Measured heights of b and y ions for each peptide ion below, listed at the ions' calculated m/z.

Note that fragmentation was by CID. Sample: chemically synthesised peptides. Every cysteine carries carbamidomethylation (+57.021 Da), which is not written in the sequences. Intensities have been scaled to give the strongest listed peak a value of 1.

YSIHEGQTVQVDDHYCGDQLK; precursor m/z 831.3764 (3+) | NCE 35
• 251.103 — 0.030 [b2],
• 315.648 — 0.091 [b5(2+)],
• 388.255 — 0.121 [y3],
• 442.203 — 0.061 [y7(2+)],
• 458.712 — 0.061 [b8(2+)],
• 501.246 — 0.273 [b4],
• 503.282 — 0.061 [y4],
• 508.246 — 0.061 [b9(2+)],
• 510.732 — 0.242 [y8(2+)],
• 560.304 — 0.212 [y5],
• 568.245 — 0.303 [y9(2+)],
• 572.275 — 0.182 [b10(2+)],
• 621.809 — 0.061 [b11(2+)],
• 625.759 — 0.091 [y10(2+)],
• 630.288 — 0.242 [b5],
• 675.293 — 0.151 [y11(2+)],
• 687.310 — 0.182 [b6],
• 720.334 — 0.273 [y6],
• 736.836 — 0.061 [b13(2+)],
• 739.322 — 0.606 [y12(2+)],
• 788.857 — 0.394 [y13(2+)],
• 805.366 — 0.273 [b14(2+)],
• 815.368 — 0.242 [b7],
• 839.380 — 0.151 [y14(2+)],
• 883.398 — 0.515 [y7],
• 886.897 — 0.091 [b15(2+)],
• 903.410 — 0.091 [y15(2+)],
• 916.416 — 0.091 [b8],
• 931.921 — 0.970 [y16(2+)],
• 966.913 — 0.091 [b16(2+)],
• 996.442 — 1.000 [y17(2+)],
• 1015.484 — 0.182 [b9],
• 1020.457 — 0.303 [y8],
• 1052.937 — 0.697 [b18(2+)],
• 1064.971 — 0.606 [y18(2+)],
• 1116.966 — 0.212 [b19(2+)],
• 1121.513 — 0.151 [y19(2+)],
• 1135.484 — 0.182 [y9],
• 1143.543 — 0.182 [b10],
• 1165.029 — 0.121 [y20(2+)],
• 1173.508 — 0.455 [b20(2+)],
• 1242.611 — 0.061 [b11],
• 1250.511 — 0.273 [y10],
• 1349.579 — 0.121 [y11],
• 1357.638 — 0.091 [b12],
• 1472.665 — 0.091 [b13],
• 1477.638 — 0.061 [y12]

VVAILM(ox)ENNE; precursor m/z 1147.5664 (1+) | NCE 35
• 376.146 — 0.020 [y3],
• 383.265 — 0.030 [b4],
• 496.349 — 0.060 [b5],
• 505.189 — 0.100 [y4],
• 643.385 — 0.350 [b6],
• 652.224 — 0.440 [y5],
• 765.308 — 0.570 [y6],
• 772.427 — 0.540 [b7],
• 878.392 — 0.430 [y7],
• 886.470 — 0.540 [b8],
• 949.430 — 0.680 [y8],
• 1000.513 — 1.000 [b9],
• 1048.498 — 0.070 [y9]

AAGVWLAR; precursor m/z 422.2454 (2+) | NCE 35
• 143.081 — 0.080 [b2],
• 175.119 — 0.070 [y1],
• 200.103 — 0.080 [b3],
• 246.156 — 0.090 [y2],
• 273.163 — 0.020 [y4(2+)],
• 299.171 — 0.440 [b4],
• 351.208 — 0.060 [y6(2+)],
• 359.240 — 0.140 [y3],
• 386.727 — 0.040 [y7(2+)],
• 485.251 — 0.100 [b5],
• 545.319 — 1.000 [y4],
• 598.335 — 0.070 [b6],
• 644.388 — 0.040 [y5],
• 669.372 — 0.030 [b7],
• 701.409 — 0.370 [y6]

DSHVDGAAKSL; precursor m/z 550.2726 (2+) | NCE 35
• 219.134 — 0.230 [y2],
• 340.125 — 0.360 [b3],
• 341.643 — 0.050 [b7(2+)],
• 347.229 — 0.150 [y3],
• 418.266 — 0.160 [y4],
• 439.194 — 0.360 [b4],
• 441.209 — 0.140 [b9(2+)],
• 449.243 — 1.000 [y9(2+)],
• 484.725 — 0.670 [b10(2+)],
• 489.303 — 0.050 [y5],
• 554.221 — 0.240 [b5],
• 611.242 — 0.050 [b6],
• 661.352 — 0.650 [y7],
• 682.279 — 0.310 [b7],
• 753.316 — 0.930 [b8],
• 760.420 — 0.420 [y8],
• 881.411 — 0.530 [b9],
• 897.479 — 0.030 [y9],
• 968.443 — 0.020 [b10]

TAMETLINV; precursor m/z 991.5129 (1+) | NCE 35
• 345.213 — 0.010 [y3],
• 433.175 — 0.040 [b4],
• 534.223 — 0.040 [b5],
• 559.345 — 0.051 [y5],
• 647.307 — 0.505 [b6],
• 688.388 — 0.030 [y6],
• 760.391 — 1.000 [b7],
• 819.428 — 0.040 [y7],
• 874.434 — 0.414 [b8]

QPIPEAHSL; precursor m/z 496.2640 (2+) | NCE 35
• 219.134 — 0.030 [y2],
• 327.166 — 0.580 [y6(2+)],
• 339.203 — 0.030 [b3],
• 356.193 — 0.040 [y3],
• 383.708 — 0.130 [y7(2+)],
• 427.230 — 0.110 [y4],
• 430.717 — 0.070 [b8(2+)],
• 556.273 — 0.040 [y5],
• 565.298 — 0.010 [b5],
• 653.325 — 1.000 [y6],
• 766.409 — 0.030 [y7]

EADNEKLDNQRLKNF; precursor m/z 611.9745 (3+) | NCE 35
• 280.129 — 0.080 [y2],
• 316.114 — 0.020 [b3],
• 403.238 — 0.010 [y6(2+)],
• 408.224 — 0.020 [y3],
• 430.157 — 0.020 [b4],
• 458.206 — 0.010 [b8(2+)],
• 460.259 — 0.280 [y7(2+)],
• 515.228 — 0.060 [b9(2+)],
• 517.773 — 0.080 [y8(2+)],
• 521.308 — 0.040 [y4],
• 559.199 — 0.060 [b5],
• 574.315 — 0.660 [y9(2+)],
• 579.257 — 1.000 [b10(2+)],
• 638.362 — 0.180 [y10(2+)],
• 657.308 — 0.200 [b11(2+)],
• 677.409 — 0.050 [y5],
• 687.294 — 0.020 [b6],
• 702.883 — 0.090 [y11(2+)],
• 713.850 — 0.070 [b12(2+)],
• 759.905 — 0.200 [y12(2+)],
• 777.897 — 0.690 [b13(2+)],
• 800.378 — 0.070 [b7],
• 805.468 — 0.060 [y6],
• 817.418 — 0.280 [y13(2+)],
• 834.919 — 0.080 [b14(2+)],
• 852.937 — 0.230 [y14(2+)],
• 915.405 — 0.160 [b8],
• 919.511 — 0.040 [y7],
• 1034.538 — 0.010 [y8]

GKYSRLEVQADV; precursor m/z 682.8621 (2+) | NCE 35
• 417.727 — 0.010 [b7(2+)],
• 432.209 — 0.030 [y4],
• 436.219 — 0.010 [b4],
• 467.261 — 0.050 [b8(2+)],
• 508.772 — 0.020 [y9(2+)],
• 531.277 — 0.180 [y5],
• 566.809 — 0.300 [b10(2+)],
• 592.320 — 0.040 [b5],
• 624.323 — 1.000 [b11(2+)],
• 654.351 — 0.190 [y11(2+)],
• 660.320 — 0.110 [y6],
• 705.404 — 0.020 [b6],
• 834.447 — 0.120 [b7],
• 933.515 — 0.170 [b8],
• 1016.537 — 0.040 [y9],
• 1061.574 — 0.050 [b9],
• 1132.611 — 0.020 [b10],
• 1179.600 — 0.050 [y10]

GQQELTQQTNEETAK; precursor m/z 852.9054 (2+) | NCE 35
• 314.146 — 0.060 [b3],
• 319.198 — 0.120 [y3],
• 443.188 — 0.080 [b4],
• 448.240 — 0.160 [y4],
• 556.273 — 0.280 [b5],
• 575.273 — 0.030 [y10(2+)],
• 577.283 — 0.180 [y5],
• 657.320 — 0.190 [b6],
• 691.326 — 0.350 [y6],
• 696.336 — 0.010 [y12(2+)],
• 760.365 — 0.440 [y13(2+)],
• 785.379 — 0.280 [b7],
• 792.373 — 0.650 [y7],
• 824.395 — 0.050 [y14(2+)],
• 913.437 — 0.340 [b8],
• 920.432 — 0.720 [y8],
• 1014.485 — 0.170 [b9],
• 1048.491 — 0.540 [y9],
• 1128.528 — 0.080 [b10],
• 1149.538 — 1.000 [y10],
• 1257.571 — 0.160 [b11],
• 1262.622 — 0.280 [y11],
• 1386.613 — 0.200 [b12],
• 1391.665 — 0.220 [y12],
• 1487.661 — 0.080 [b13],
• 1519.724 — 0.020 [y13],
• 1558.698 — 0.110 [b14]

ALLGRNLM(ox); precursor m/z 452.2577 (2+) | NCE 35
• 166.053 — 0.080 [y1],
• 185.128 — 0.210 [b2],
• 279.137 — 0.020 [y2],
• 298.213 — 0.110 [b3],
• 355.234 — 0.010 [b4],
• 360.197 — 1.000 [y6(2+)],
• 416.739 — 0.080 [y7(2+)],
• 511.335 — 0.020 [b5],
• 549.281 — 0.030 [y4],
• 606.303 — 0.440 [y5],
• 625.378 — 0.030 [b6],
• 719.387 — 0.500 [y6],
• 738.462 — 0.170 [b7]

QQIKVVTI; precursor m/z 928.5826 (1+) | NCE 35
• 370.208 — 0.046 [b3],
• 498.303 — 0.103 [b4],
• 559.381 — 0.184 [y5],
• 597.372 — 0.230 [b5],
• 672.465 — 0.149 [y6],
• 696.440 — 0.770 [b6],
• 797.488 — 1.000 [b7],
• 800.524 — 0.023 [y7]

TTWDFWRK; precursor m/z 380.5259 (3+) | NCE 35
• 203.103 — 0.110 [b2],
• 469.238 — 1.000 [y6(2+)],
• 489.293 — 0.010 [y3],
• 504.209 — 0.030 [b4],
• 519.761 — 0.130 [y7(2+)]

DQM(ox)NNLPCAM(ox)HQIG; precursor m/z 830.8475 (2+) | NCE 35
• 391.128 — 0.020 [b3],
• 416.676 — 0.010 [y7(2+)],
• 454.241 — 0.030 [y4],
• 505.171 — 0.020 [b4],
• 601.276 — 0.060 [y5],
• 619.214 — 0.050 [b5],
• 635.787 — 0.020 [y11(2+)],
• 672.313 — 0.060 [y6],
• 709.305 — 0.090 [y12(2+)],
• 732.298 — 0.460 [b6],
• 736.789 — 0.060 [b12(2+)],
• 773.334 — 0.060 [y13(2+)],
• 793.331 — 0.420 [b13(2+)],
• 929.397 — 1.000 [y8],
• 989.382 — 0.020 [b8],
• 1042.481 — 0.110 [y9],
• 1060.419 — 0.020 [b9],
• 1156.524 — 0.050 [y10],
• 1207.454 — 0.020 [b10],
• 1270.567 — 0.040 [y11]

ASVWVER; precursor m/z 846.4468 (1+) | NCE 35
• 258.145 — 0.250 [b3],
• 304.162 — 0.150 [y2],
• 403.230 — 0.180 [y3],
• 444.224 — 1.000 [b4],
• 543.293 — 0.630 [b5],
• 589.309 — 0.350 [y4],
• 672.335 — 0.220 [b6],
• 688.378 — 0.340 [y5],
• 775.410 — 0.070 [y6]